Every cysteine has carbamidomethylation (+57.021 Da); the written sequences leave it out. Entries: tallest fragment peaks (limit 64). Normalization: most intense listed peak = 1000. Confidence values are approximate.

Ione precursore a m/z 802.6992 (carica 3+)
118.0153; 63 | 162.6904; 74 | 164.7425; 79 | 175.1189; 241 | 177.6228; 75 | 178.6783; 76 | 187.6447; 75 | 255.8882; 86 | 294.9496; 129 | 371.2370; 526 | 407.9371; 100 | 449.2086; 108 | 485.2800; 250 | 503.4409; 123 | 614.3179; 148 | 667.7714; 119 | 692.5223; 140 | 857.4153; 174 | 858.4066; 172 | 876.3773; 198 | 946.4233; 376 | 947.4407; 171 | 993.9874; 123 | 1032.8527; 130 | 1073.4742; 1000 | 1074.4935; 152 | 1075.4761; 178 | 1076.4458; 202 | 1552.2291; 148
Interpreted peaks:
175.1189: y1
371.2370: y3
485.2800: y4
614.3179: y5
857.4153: y7
946.4233: b9
1073.4742: y9
1075.4761: b10
Best match: SREQSSEAAETGVSENEENPVR isolated at M+1
Estimated confidence: probable
Runners-up: none in contention
Modified residues: none | Formula: C94H153N31O43 | Matched intensity: 53% | Cleavages seen: 8 of 21 | Neutral mass: 2405.076 Da (M+1 peak) | Order not shown by the fragments: S1-A9, T11-V13, S14-E15, N16-E17, P20-V21

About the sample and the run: The sample was obtained from Homo sapiens. The proteins had been digested by trypsin. Note that fragmentation was by HCD.